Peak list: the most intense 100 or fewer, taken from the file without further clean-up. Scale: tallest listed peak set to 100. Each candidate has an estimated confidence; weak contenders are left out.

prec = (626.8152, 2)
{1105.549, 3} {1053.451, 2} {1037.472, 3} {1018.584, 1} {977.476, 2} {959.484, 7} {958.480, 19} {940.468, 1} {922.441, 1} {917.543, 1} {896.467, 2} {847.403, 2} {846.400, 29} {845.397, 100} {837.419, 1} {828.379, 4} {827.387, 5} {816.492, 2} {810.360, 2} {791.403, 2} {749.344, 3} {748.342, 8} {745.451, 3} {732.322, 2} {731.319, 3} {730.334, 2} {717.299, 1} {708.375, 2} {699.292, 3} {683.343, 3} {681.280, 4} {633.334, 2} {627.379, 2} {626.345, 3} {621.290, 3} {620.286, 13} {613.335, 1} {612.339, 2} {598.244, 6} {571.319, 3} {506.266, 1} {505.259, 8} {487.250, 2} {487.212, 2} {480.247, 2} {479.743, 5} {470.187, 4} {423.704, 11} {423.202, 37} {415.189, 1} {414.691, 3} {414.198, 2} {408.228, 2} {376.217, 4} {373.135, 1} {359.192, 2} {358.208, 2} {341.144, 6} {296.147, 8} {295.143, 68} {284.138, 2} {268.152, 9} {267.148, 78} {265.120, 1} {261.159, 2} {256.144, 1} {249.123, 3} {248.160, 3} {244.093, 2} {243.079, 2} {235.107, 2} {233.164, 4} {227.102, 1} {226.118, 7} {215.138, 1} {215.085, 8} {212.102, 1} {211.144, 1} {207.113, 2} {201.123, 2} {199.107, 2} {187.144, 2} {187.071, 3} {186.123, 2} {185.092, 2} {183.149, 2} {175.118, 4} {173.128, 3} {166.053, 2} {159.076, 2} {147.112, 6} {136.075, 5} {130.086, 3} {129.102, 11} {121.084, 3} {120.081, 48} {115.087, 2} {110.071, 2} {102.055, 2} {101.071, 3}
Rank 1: FFLPQDEQTK - 0.99
PTMs: none; Formula: C58H85N13O18; Calculated mass: 1251.6136 Da; Cleavages seen: 9 of 9; From protein: Steroid 21-hydroxylase (LOC116300467, A0A6P8IAL8); Location: 216-225; Stretches of unproven order: none
Matched peaks: 101.071 (imm(Q)), 102.055 (imm(E)), 120.081 (imm(F)), 121.084 (imm(F) iso1), 129.102 (y1-H2O), 130.086 (y1-NH3), 147.112 (y1), 183.149 (int(LP-CO)), 211.144 (int(LP)), 226.118 (int(PQ)), 233.164 (int(FL-CO)), 244.093 (int(QD)), 248.160 (y2), 261.159 (int(FL)), 267.148 (a2), 268.152 (a2 iso1), 295.143 (b2), 296.147 (b2 iso1), 341.144 (int(PQD)), 358.208 (y3-H2O), 359.192 (y3-NH3), 373.135 (int(QDE)), 376.217 (y3), 408.228 (b3), 414.198 (y7-H2O++), 414.691 (y7-NH3++), 415.189 (y7-NH3++ iso1), 423.202 (y7++), 423.704 (y7++ iso1), 470.187 (int(PQDE)), 479.743 (y8++), 480.247 (y8++ iso1), 487.250 (y4-H2O), 505.259 (y4), 506.266 (y4 iso1), 598.244 (int(PQDEQ)), 620.286 (y5), 621.290 (y5 iso1), 633.334 (b5), 699.292 (int(PQDEQT)), 730.334 (y6-H2O), 731.319 (y6-NH3), 732.322 (y6-NH3 iso1), 748.342 (y6), 749.344 (y6 iso1), 827.387 (y7-H2O), 845.397 (y7), 846.400 (y7 iso1), 847.403 (y7 iso2), 940.468 (y8-H2O), 958.480 (y8), 959.484 (y8 iso1), 1105.549 (y9)

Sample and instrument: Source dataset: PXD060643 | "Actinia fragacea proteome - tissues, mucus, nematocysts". The sample originates from Actinia fragacea. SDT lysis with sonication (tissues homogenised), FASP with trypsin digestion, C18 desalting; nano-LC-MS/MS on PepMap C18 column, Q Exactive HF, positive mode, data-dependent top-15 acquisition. The sample: material: nematocysts; extract: SDT buffer protein extract, trypsin digest. The proteins were cleaved with trypsin. Spectra were acquired on Q Exactive HF.